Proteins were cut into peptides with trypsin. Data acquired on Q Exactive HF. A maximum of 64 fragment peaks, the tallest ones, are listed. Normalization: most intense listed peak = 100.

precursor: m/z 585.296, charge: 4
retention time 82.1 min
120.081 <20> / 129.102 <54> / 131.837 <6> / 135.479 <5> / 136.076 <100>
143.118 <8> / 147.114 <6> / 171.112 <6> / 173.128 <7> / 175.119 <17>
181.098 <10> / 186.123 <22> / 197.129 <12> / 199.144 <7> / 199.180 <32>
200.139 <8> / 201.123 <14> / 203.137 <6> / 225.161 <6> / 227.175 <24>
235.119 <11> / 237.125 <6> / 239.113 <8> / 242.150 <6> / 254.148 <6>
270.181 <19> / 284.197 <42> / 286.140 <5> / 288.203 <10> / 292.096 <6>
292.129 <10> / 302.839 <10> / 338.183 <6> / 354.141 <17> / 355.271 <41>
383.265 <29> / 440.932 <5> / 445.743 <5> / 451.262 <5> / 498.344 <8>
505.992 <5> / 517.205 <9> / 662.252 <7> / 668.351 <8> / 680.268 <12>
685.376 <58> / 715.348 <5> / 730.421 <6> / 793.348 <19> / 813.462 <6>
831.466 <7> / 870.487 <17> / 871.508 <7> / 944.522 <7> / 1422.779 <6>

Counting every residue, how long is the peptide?
Length: 19 residues.

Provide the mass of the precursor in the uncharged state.
Result 2337.155 Da; calc: (m/z − 1.00728) × 4.

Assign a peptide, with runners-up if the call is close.
THDYYLYQLDGVGKPHLYR
Posterior probability: 99%

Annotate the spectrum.
y1 (175.119) | y2 (338.183) | y3 (451.262) | y5 (685.376) | y6 (813.462) | y7 (870.487) | b2 (239.113) | b3 (354.141) | b4 (517.205) | b5 (680.268) | b6 (793.348) | y5-NH3 (668.351) | b5-H2O (662.252) | int. LDG (286.140) | immonium Y (136.076)

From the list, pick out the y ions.
y1, y2, y3, y5, y6 and y7.